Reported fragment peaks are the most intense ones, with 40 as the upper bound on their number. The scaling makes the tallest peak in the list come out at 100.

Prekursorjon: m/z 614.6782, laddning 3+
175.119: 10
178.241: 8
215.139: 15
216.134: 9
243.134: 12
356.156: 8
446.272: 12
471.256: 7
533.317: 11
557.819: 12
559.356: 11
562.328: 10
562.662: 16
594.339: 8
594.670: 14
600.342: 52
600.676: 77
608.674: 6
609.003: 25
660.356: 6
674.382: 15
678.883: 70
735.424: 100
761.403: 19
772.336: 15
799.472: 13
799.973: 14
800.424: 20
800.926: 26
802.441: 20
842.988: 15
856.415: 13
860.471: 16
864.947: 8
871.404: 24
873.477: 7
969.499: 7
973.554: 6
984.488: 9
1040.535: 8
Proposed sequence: (+43.01)-NSKIEISELNRVIQR, probability 35% / another sequence or form, probability 65%
Precursor neutral mass: 1841.013 Da
Assignments:
ion	m/z
y1 +R	175.119
y9++	557.819
y11++ +EI	678.883
y12++ +I	735.424
y13++ +K	799.472
y13+++	533.317
y14++ +S	842.988
y14+++	562.328
b3-NH3	356.156
precursor-H2O+++	608.674
precursor-NH3+++	609.003
y14+++ iso1	562.662
y13++ iso1	799.973

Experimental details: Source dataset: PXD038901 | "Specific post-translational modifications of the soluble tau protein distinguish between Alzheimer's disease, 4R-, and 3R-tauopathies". Sample species: Homo sapiens. The sample: material: post mortem brain cortex. Peptides were generated by digestion with trypsin. Mass spectrometer: Orbitrap Fusion Lumos. Fragmentation method: HCD.